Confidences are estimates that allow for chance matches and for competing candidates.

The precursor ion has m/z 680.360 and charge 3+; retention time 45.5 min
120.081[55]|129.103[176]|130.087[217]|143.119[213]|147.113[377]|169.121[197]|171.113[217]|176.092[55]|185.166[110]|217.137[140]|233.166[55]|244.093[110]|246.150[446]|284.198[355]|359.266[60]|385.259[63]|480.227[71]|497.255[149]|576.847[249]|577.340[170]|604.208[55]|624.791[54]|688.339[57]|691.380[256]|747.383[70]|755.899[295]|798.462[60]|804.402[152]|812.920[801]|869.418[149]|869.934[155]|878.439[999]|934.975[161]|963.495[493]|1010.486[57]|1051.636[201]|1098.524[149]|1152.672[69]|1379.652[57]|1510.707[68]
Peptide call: LGIMNENDTPRPSGPTLVK - secure, 99%
Chemical formula: C87H147N25O29S | Calculated monoisotopic mass: 2038.0517 Da | Explained intensity: 72% | Bonds covered: 10 of 18 | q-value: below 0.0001 | Protein match: Phosphoribosylaminoimidazole-succinocarboxamide synthase (purC, Q57DR3) | Protein positions: 236-254 | Organism: Brucella abortus | Neutral mass: 2038.058 Da
Annotation: 129.103 (y1-H2O) | 130.087 (y1-NH3) | 143.119 (a2) | 147.113 (y1) | 171.113 (b2) | 244.093 (internal NE) | 284.198 (b3) | 359.266 (y3) | 576.847 (y11^2) | 691.380 (y13^2) | 747.383 (y14-NH3^2) | 755.899 (y14^2) | 804.402 (y15-NH3^2) | 812.920 (y15^2) | 869.934 (y16-NH3^2) | 878.439 (y16^2) | 934.975 (y17^2) | 963.495 (y18^2) | 1051.636 (y10) | 1152.672 (y11)

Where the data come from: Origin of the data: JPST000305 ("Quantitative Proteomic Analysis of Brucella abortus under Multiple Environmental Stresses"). The sample was obtained from Brucella abortus. The proteins were cleaved with trypsin. Mass spectrometer used: Q Exactive.